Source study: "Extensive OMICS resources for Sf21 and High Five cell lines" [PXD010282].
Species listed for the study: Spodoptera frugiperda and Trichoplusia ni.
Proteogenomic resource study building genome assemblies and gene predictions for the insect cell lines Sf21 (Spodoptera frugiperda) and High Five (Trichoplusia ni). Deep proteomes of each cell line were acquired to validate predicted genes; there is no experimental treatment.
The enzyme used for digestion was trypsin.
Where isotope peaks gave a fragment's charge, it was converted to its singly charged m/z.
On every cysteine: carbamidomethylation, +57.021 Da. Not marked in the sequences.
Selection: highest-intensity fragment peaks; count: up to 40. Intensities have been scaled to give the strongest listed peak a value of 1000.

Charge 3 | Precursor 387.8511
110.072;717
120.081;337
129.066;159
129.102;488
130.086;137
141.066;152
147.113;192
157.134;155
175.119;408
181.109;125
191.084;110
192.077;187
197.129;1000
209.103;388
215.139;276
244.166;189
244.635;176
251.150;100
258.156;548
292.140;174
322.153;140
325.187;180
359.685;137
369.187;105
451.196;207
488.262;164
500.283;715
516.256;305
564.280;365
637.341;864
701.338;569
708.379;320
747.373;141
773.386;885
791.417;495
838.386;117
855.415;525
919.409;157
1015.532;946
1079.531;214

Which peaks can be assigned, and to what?
175.119 y1, 322.153 y2, 451.196 y3, 564.280 y4, 701.338 y5, 919.409 y7, 258.156 y2-CH4SO, 500.283 y4-CH4SO, 637.341 y5-CH4SO, 708.379 y6-CH4SO, 855.415 y7-CH4SO, 215.139 a2, 110.072 imm(H)

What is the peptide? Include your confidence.
ELM[Oxidation]AHLEM[Oxidation]R
How sure: almost certain, 99%